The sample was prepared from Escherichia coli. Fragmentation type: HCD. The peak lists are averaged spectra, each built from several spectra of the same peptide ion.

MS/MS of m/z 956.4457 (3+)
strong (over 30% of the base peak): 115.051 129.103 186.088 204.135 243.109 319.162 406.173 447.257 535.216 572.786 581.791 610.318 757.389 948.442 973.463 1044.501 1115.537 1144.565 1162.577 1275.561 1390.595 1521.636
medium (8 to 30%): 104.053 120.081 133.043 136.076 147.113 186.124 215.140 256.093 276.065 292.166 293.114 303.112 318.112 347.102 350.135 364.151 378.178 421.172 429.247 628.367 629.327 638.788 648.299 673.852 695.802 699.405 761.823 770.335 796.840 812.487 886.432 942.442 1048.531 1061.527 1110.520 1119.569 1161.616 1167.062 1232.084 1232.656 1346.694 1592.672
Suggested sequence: [+43.0058]-AAGYELGKDITLAMDC[+57.0215]AASEFYKDGK [secure]
Molecular formula: C124H191N31O43S2
Matched intensity: 90%
Source protein: Enolase (eno, P0A6P9)
Residues: 232-257
Residues the ladder does not order: G7-D9
Fragment matches:
immonium M	104.053
b1	115.051
immonium F	120.081
y1-H2O	129.103
immonium C(cam)	133.043
immonium Y	136.076
y1	147.113
b2	186.088
y2-H2O	186.124
y2	204.135
internal-IT	215.140
b3	243.109
internal-DC[+57.0215]	276.065
internal-YK	292.166
internal-YE	293.114
internal-C[+57.0215]AA	303.112
internal-AMD	318.112
y3	319.162
internal-DC[+57.0215]A	347.102
internal-GYE	350.135
internal-SEF	364.151
a4	378.178
b4	406.173
internal-AGYE	421.172
y4-H2O	429.247
y4	447.257
b5	535.216
b11-H2O 2+	572.786
b11 2+	581.791
y5	610.318
b12-H2O 2+	629.327
b6	648.299
b13 2+	673.852
y12 2+	695.802
y6	757.389
y14 2+	796.840
y7	886.432
b9	948.442
y8	973.463
y9	1044.501
b10	1061.527
y20 2+	1110.520
y10	1115.537
b11-H2O	1144.565
b11	1162.577
y21 2+	1167.062
y11	1275.561
b13	1346.694
y12	1390.595
y13	1521.636
y14	1592.672